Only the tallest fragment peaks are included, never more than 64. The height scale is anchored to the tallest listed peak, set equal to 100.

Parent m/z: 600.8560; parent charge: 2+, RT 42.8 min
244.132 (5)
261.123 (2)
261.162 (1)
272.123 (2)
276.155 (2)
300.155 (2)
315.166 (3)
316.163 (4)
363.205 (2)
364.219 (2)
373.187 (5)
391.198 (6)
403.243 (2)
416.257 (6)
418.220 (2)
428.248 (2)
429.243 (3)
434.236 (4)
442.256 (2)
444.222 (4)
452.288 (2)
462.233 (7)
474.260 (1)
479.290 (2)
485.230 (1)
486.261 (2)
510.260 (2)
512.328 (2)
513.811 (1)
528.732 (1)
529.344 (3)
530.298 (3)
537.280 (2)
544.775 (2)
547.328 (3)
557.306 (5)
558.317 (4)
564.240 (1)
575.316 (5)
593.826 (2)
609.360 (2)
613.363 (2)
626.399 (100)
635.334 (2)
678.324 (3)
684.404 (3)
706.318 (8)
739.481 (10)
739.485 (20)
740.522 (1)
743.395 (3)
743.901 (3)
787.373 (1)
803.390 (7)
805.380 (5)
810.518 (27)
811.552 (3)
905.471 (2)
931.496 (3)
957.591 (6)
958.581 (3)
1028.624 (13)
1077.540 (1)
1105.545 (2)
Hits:
1. TAAFALPILQR: 0.99
PTMs: none
Chemical formula: C56H93N15O14
Theoretical neutral mass: 1199.7026 Da
Mass error: -4.3 ppm
Share of listed intensity explained: 63%
Bond coverage: 7 of 10
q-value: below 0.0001
Protein's organism: Caulobacter vibrioides
Residues the ladder does not order: T1-A2, L9-R11
Identified fragments:
244.132 (5) = b3
261.123 (2) = unassigned
261.162 (1) = unassigned
272.123 (2) = unassigned
276.155 (2) = unassigned
300.155 (2) = unassigned
315.166 (3) = unassigned
316.163 (4) = unassigned
363.205 (2) = a4
364.219 (2) = unassigned
373.187 (5) = b4-H2O
391.198 (6) = b4
403.243 (2) = unassigned
416.257 (6) = y3
418.220 (2) = unassigned
428.248 (2) = unassigned
429.243 (3) = unassigned
434.236 (4) = a5
442.256 (2) = unassigned
444.222 (4) = b5-H2O
452.288 (2) = internal PILQ
462.233 (7) = b5
474.260 (1) = unassigned
479.290 (2) = y8(2+)
485.230 (1) = unassigned
486.261 (2) = unassigned
510.260 (2) = unassigned
512.328 (2) = y4-NH3
513.811 (1) = unassigned
528.732 (1) = unassigned
529.344 (3) = y4
530.298 (3) = unassigned
537.280 (2) = unassigned
544.775 (2) = unassigned
547.328 (3) = unassigned
557.306 (5) = b6-H2O
558.317 (4) = unassigned
564.240 (1) = unassigned
575.316 (5) = b6
593.826 (2) = unassigned
609.360 (2) = y5-NH3
613.363 (2) = unassigned
626.399 (100) = y5
635.334 (2) = unassigned
678.324 (3) = unassigned
684.404 (3) = unassigned
706.318 (8) = unassigned
739.481 (10) = y6
739.485 (20) = unassigned
740.522 (1) = unassigned
743.395 (3) = unassigned
743.901 (3) = unassigned
787.373 (1) = unassigned
803.390 (7) = unassigned
805.380 (5) = unassigned
810.518 (27) = y7
811.552 (3) = unassigned
905.471 (2) = unassigned
931.496 (3) = unassigned
957.591 (6) = y8
958.581 (3) = unassigned
1028.624 (13) = y9
1077.540 (1) = unassigned
1105.545 (2) = unassigned
Another precursor seems to contribute: YRDEAAVIADLLAAKPLSSEDR/4 at m/z 601.57, with 564.240 (b4) | 706.318 (b6) | 803.390 (y7) | 805.380 (b7)

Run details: The sample was taken from Caulobacter vibrioides NA1000. The sample: strain: NA1000; material: whole cells. Proteolysis: trypsin. Analysis was carried out on timsTOF Pro.